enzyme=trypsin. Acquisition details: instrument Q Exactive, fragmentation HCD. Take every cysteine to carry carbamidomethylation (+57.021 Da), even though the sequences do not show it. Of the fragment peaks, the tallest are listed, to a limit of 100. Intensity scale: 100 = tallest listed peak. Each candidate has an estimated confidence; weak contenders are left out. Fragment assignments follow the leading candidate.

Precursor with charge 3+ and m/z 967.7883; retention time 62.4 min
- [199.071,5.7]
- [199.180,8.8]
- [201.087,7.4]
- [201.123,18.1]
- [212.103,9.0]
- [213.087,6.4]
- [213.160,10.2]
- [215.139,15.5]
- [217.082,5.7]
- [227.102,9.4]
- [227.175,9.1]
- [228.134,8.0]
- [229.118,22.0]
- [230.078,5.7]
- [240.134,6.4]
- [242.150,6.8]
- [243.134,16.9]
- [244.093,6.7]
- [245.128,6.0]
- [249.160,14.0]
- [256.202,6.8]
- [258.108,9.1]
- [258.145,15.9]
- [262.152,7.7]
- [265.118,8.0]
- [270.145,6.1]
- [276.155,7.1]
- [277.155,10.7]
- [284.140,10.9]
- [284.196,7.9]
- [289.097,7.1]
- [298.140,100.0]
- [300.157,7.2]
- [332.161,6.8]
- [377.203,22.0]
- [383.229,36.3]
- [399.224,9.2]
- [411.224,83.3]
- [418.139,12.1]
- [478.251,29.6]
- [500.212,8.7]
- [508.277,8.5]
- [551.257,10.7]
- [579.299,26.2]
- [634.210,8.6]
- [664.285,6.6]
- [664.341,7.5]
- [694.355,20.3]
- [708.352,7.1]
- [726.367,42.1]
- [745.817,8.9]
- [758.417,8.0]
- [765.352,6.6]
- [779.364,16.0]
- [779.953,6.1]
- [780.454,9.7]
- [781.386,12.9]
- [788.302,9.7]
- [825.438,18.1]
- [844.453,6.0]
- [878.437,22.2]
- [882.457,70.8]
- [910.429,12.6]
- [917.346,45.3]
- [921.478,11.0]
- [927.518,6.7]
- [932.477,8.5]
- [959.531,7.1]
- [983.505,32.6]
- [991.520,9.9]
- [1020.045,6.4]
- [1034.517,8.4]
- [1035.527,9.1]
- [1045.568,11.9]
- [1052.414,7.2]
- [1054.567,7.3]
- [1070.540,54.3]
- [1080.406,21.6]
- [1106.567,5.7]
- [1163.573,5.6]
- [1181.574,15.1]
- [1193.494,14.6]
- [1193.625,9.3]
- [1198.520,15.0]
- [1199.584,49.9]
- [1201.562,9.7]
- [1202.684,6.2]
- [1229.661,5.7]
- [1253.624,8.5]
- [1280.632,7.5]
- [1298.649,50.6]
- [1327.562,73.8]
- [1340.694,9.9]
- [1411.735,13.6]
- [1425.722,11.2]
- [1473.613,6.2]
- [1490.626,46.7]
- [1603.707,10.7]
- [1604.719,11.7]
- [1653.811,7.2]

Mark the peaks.
y2 +EK 276.155
y3 +T 377.203
y4 +T 478.251
y5 +T 579.299
y6 +F 726.367
y7 +V 825.438
y8 +G 882.457
y9 +T 983.505
y10 +S 1070.540
y11 +E 1199.584
y12 +V 1298.649
y13 +I 1411.735
b3 +PAE 298.140
b4 +I 411.224
b5 +P 508.277
b6 +W 694.355
b7 +S 781.386
b8 +E 910.429
b11 +CGA 1198.520
b12 +E 1327.562
b13 +Y 1490.626
b14 +I 1603.707
y2-H2O 258.145
y6-H2O 708.352
y11-H2O 1181.574
y12-H2O 1280.632
a3 270.145
a4 383.229
int(SE-H2O) 199.071
int(AE) 201.087
int(VE-CO) 201.123
int(IV) 213.160
int(EI-CO) 215.139
int(SE) 217.082
int(VE) 229.118
int(EI) 243.134
int(YI-CO) 249.160
int(GAE) 258.108
int(YI) 277.155
int(PW) 284.140
int(CGA) 289.097
int(ECGA) 418.139
int(PWSE) 500.212
b14 13C 1604.719

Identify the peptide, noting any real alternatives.
PAEIPWSECGAEYIVESTGVFTTTEK (prob. 0.99)

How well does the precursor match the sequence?
The calculated m/z is 967.7881, so the error is +0.2 ppm.